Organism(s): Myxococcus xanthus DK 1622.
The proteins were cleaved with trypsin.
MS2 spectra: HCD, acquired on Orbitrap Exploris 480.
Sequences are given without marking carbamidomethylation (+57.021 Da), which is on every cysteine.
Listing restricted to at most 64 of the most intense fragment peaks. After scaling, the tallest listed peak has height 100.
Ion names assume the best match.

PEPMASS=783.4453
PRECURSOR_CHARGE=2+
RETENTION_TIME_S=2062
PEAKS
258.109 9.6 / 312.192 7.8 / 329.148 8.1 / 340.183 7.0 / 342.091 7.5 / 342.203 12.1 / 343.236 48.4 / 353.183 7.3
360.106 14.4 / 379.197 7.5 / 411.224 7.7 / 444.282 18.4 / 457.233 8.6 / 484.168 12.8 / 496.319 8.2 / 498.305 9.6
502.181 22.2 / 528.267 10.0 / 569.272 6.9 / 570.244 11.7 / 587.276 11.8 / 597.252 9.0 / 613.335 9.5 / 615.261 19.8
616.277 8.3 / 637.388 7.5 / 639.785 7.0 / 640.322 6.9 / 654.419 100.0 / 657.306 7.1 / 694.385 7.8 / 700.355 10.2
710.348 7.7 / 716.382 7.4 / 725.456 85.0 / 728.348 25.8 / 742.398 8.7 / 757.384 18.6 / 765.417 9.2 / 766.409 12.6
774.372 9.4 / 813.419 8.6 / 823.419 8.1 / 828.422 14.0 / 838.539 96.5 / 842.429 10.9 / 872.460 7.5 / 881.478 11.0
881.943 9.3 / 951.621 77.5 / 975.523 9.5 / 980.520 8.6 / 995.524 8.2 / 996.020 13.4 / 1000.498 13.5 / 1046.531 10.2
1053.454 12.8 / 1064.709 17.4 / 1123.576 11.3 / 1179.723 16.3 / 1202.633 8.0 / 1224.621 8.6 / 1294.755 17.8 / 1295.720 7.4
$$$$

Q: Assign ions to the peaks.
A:
| m/z | ion |
|---|---|
| 654.419 | y6 |
| 838.539 | y8 |
| 725.456 | y7 |
| 951.621 | y9 |
| 343.236 | y3 |
| 728.348 | b7 |
| 502.181 | b5 |
| 615.261 | b6 |
| 444.282 | y4 |
| 1294.755 | y12 |
| 1064.709 | y10 |
| 1179.723 | y11 |
| 360.106 | internal EDD |
| 484.168 | b5-H2O |
| 342.203 | internal DLL |
| 700.355 | a7 |
| 597.252 | b6-H2O |
| 457.233 | internal DDLL |
| 823.419 | b8-H2O |
| 312.192 | internal PLT |
| 637.388 | y6-NH3 |
| 342.091 | internal EDD-H2O |

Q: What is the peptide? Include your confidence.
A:
#1 AAEDDLLLAPLTPVK: high

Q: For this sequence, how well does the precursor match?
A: The m/z calculates to 783.4429, so the error is +3.1 ppm.

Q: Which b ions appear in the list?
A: b5, b6 and b7.

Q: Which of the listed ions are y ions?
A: y3, y4, y6, y7, y8, y9, y10, y11 and y12.